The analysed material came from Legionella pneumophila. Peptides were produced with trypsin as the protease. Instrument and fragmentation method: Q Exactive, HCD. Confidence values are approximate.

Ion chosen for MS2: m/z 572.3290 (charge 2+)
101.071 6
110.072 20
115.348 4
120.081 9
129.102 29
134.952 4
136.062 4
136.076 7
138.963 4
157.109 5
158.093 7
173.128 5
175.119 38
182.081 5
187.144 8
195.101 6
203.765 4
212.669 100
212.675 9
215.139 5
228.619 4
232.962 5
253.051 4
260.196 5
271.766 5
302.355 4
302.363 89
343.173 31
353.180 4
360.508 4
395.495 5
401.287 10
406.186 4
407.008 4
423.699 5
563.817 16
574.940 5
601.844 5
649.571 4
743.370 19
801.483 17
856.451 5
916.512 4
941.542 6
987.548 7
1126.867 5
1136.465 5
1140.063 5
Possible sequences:
* RADTVAEILR [0.99]
Mods: none
Molecular formula: C48H86N16O16
Calculated monoisotopic mass: 1142.6408 Da
Protein: Peptidoglycan-associated lipoprotein (pal, P26493)
Species: Legionella pneumophila
Precursor neutral mass: 1142.643 Da
Order taken from the database: T4-E7
Matched peaks:
157.109,y1-H2O
158.093,y1-NH3
175.119,y1
343.173,b3
401.287,y3
563.817,precursor-NH3 2+
743.370,b7
801.483,y7
856.451,b8
916.512,y8
987.548,y9